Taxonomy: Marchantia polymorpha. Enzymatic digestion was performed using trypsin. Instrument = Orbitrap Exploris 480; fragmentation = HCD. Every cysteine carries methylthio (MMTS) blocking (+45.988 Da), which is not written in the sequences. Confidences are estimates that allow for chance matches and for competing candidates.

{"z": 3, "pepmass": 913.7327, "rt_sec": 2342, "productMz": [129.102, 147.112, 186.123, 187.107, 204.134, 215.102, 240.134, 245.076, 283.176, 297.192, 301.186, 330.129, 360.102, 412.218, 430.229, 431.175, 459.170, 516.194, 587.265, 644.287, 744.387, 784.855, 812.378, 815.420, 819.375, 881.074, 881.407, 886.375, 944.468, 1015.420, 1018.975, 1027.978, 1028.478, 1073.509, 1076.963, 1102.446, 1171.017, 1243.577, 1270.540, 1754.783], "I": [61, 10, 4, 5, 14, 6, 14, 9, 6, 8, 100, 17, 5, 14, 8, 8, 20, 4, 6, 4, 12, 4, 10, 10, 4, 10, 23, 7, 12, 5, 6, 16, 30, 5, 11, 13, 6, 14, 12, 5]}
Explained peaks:
147.112 y1 +K
204.134 y2 +G
301.186 y3 +P
430.229 y4 +E
744.387 y8
815.420 y9 +A
944.468 y10 +E
1073.509 y11 +E
819.375 y16²⁺
1076.963 y21²⁺
215.102 b2 +VD
330.129 b3 +D
459.170 b4 +E
587.265 b5 +K
886.375 b8 +PSD
1015.420 b9 +E
1102.446 b10 +S
1270.540 b12 +PA
129.102 y1-H2O
186.123 y2-H2O
283.176 y3-H2O
412.218 y4-H2O
1243.577 y13-H3PO4
1027.978 y21-H3PO4²⁺
784.855 b15-H3PO4²⁺
1171.017 b23-H3PO4²⁺
187.107 a2
431.175 a4
881.074 precursor-H3PO4³⁺
245.076 internal DE
297.192 internal PAK
360.102 internal DDE
516.194 internal PSDES
881.407 precursor-H3PO4³⁺ 13C
1028.478 y21-H3PO4²⁺ 13C
Assignment: VDDEKPSDESPAKS[Phospho]TEEAGGTVEPGK
Posterior probability: 70%
Also possible: VDDEKPSDESPAKST[Phospho]EEAGGTVEPGK (confidence 25%)
Too few site-determining ions to place the modification firmly.
Measured neutral mass: 2738.176 Da